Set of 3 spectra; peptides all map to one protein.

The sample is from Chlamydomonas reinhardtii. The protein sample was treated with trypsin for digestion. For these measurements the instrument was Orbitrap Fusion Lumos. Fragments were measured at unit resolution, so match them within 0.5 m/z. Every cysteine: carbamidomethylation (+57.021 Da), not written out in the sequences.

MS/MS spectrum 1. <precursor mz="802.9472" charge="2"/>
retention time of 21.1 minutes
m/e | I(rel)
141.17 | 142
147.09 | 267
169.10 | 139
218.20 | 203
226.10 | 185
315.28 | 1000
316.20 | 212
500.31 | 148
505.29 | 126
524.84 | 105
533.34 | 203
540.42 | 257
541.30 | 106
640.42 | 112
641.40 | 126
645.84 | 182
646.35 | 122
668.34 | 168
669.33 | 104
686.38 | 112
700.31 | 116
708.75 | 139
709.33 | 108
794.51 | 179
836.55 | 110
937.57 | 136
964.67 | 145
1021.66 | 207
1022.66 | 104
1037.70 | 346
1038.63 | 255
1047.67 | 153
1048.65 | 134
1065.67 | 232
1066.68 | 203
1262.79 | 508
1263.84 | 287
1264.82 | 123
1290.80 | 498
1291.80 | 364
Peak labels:
| m/z | ion |
|---|---|
| 147.09 | y1 |
| 218.20 | y2 |
| 315.28 | y3 |
| 500.31 | b5 |
| 533.34 | b11++ |
| 540.42 | y5 |
| 541.30 | y5 13C |
| 640.42 | a7 |
| 641.40 | y6 |
| 668.34 | b7 |
| 836.55 | b9 |
| 937.57 | y9 |
| 964.67 | b10 |
| 1047.67 | b11-H2O |
| 1065.67 | b11 |
| 1262.79 | a13 |
| 1290.80 | b13 |
| 1291.80 | b13 13C |
Best candidate: AGSKRPAPAQTPQPAK [99%]

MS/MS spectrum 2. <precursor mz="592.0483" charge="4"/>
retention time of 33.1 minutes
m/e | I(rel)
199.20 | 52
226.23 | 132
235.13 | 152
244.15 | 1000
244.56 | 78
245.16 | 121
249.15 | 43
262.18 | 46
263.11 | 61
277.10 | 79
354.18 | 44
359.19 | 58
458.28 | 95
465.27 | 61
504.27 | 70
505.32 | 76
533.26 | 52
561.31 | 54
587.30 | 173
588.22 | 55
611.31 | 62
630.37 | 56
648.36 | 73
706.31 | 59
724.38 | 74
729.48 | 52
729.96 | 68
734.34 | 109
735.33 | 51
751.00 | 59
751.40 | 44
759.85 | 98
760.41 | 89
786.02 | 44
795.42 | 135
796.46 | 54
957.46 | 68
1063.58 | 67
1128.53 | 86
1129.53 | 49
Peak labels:
| m/z | ion |
|---|---|
| 226.23 | y2-H2O |
| 235.13 | a2 |
| 244.15 | y2 |
| 263.11 | b2 |
| 359.19 | y3 |
| 458.28 | y4 |
| 504.27 | b4 |
| 561.31 | b5 |
| 587.30 | y5 |
| 588.22 | y5 13C |
| 630.37 | b6-H2O |
| 648.36 | b6 |
| 729.48 | y12++ |
| 734.34 | y6 |
| 735.33 | y6 13C |
| 759.85 | b13++ |
| 786.02 | y13++ |
| 795.42 | b7 |
| 796.46 | b7 13C |
| 1063.58 | y9 |
Best candidate: DFKLGSFLEQHSELFEVDPK [99%]

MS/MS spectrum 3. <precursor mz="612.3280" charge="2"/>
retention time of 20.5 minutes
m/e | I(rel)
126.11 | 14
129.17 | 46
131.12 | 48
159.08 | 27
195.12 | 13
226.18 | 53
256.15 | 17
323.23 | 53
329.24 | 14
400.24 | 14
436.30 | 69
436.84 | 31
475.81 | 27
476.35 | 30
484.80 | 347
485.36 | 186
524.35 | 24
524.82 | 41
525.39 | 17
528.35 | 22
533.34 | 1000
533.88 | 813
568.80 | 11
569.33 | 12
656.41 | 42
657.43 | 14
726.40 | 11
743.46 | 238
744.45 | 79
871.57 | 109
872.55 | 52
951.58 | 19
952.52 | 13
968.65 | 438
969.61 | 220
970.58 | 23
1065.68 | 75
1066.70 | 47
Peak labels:
| m/z | ion |
|---|---|
| 131.12 | a2 |
| 159.08 | b2 |
| 329.24 | y3 |
| 436.30 | y8++ |
| 475.81 | y9-H2O++ |
| 484.80 | y9++ |
| 524.35 | y10-H2O++ |
| 528.35 | y5 |
| 533.34 | y10++ |
| 656.41 | y6 |
| 657.43 | y6 13C |
| 743.46 | y7 |
| 744.45 | y7 13C |
| 871.57 | y8 |
| 872.55 | y8 13C |
| 951.58 | y9-NH3 |
| 968.65 | y9 |
| 969.61 | y9 13C |
| 1065.68 | y10 |
| 1066.70 | y10 13C |
Best candidate: SAPPKSQQAGPR [99%]

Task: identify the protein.
Nucleoplasmin-like domain-containing protein (CHLRE_12g551050v5, A0A2K3D658).

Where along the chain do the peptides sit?
AGSKRPAPAQTPQPAK (238-253), SAPPKSQQAGPR (267-278), DFKLGSFLEQHSELFEVDPK (350-369).

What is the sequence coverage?
Out of 382 residues, 48; that is 13%.